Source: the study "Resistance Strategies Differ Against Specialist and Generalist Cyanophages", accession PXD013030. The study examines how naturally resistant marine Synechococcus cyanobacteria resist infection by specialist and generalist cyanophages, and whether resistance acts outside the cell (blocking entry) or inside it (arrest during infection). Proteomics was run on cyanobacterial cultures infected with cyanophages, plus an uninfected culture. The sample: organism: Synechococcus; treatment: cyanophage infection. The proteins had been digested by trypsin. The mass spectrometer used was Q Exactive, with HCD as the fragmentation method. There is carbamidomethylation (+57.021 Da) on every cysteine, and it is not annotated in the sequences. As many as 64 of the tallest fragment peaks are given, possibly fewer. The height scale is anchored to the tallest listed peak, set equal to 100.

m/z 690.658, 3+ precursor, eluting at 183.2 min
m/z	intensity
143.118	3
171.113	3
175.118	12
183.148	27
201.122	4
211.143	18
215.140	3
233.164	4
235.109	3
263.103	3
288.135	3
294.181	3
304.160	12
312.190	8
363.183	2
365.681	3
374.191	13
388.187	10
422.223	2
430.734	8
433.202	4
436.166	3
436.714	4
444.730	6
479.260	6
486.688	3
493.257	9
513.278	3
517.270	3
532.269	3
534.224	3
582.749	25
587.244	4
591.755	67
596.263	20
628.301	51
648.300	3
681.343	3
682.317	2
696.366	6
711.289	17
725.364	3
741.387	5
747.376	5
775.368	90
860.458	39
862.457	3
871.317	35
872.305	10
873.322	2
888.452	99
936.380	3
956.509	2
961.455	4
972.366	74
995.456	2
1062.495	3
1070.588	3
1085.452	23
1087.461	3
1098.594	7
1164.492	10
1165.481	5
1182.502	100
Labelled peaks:
175.118 y1 +R
304.160 y2 +E
433.202 y3 +E
596.263 y4 +Y
711.289 y5 +D
871.317 y6 +C
436.166 y6^2+
972.366 y7 +T
486.688 y7^2+
1085.452 y8 +L
1182.502 y9 +P
591.755 y9^2+
648.300 y10^2+ +L
513.278 b5
628.301 b6 +D
775.368 b7 +F
388.187 b7^2+
888.452 b8 +L
444.730 b8^2+
493.257 b9^2+ +P
1098.594 b10 +L
534.224 y8-18^2+
1164.492 y9-18
1165.481 y9-17
582.749 y9-18^2+
747.376 a7
860.458 a8
1070.588 a10
143.118 GI-28 internal
171.113 GI internal
183.148 LP-28 internal
211.143 LP internal
215.140 LT internal
235.109 DF-28 internal
263.103 DF internal
294.181 PLT-18 internal
312.190 PLT internal
587.244 PLTCD internal
Best match: GREGIDFLPLTCDYEER
Confidence in the match: near certain
Elemental formula: C89H136N24O31S
Share of listed intensity explained: 88%
Bond coverage: 12 of 16
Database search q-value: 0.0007
Residues the ladder does not order: G1-I5